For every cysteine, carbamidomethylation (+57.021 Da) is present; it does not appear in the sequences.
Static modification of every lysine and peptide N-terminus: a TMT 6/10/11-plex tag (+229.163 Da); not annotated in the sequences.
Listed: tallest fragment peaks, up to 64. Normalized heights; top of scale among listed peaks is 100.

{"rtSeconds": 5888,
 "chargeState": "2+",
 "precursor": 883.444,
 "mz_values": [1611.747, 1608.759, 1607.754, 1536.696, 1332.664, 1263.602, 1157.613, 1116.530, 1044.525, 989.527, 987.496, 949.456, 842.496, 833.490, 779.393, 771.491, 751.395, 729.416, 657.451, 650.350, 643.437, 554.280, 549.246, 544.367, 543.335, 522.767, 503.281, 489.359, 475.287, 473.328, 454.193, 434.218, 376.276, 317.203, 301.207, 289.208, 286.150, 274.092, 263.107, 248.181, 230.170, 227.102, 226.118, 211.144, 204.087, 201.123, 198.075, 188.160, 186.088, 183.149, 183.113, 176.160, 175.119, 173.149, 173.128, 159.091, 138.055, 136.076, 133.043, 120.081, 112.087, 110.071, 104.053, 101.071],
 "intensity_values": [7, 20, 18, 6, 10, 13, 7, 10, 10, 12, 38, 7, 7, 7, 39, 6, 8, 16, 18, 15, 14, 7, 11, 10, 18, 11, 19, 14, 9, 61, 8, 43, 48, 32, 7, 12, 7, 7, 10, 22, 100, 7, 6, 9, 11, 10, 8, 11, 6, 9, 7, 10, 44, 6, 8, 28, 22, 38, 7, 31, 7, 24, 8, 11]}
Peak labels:
175.119,y1
434.218,y3
549.246,y4
987.496,y8
1116.530,y9
1263.602,y10
317.203,b1
503.281,b2
650.350,b3
779.393,b4
989.527,b6
1332.664,b9
286.150,y2-NH3
289.208,a1
475.287,a2
751.395,a4
554.280,internal PLVED
101.071,imm. Q
104.053,imm. M
112.087,imm. R-NH3
120.081,imm. F
159.091,imm. W
230.170,whole tag
Ranking:
1. SWFEPLVEDMQR (0.99)
Modified residues: only the fixed ones
Monoisotopic mass: 1764.8708 Da
Matched intensity: 48%
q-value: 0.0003
Observed mass: 1764.873 Da
Order not fixed by the main ion series: P5-L6, V7-E8, M10-Q11

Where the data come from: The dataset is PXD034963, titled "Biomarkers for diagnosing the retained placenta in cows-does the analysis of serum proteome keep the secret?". Sample origin: Bos taurus. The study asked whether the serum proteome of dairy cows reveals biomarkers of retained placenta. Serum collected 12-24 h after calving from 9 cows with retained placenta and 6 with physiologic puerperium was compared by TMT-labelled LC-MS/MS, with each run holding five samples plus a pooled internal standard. Proteins were proteolysed with trypsin. MS used: Q Exactive.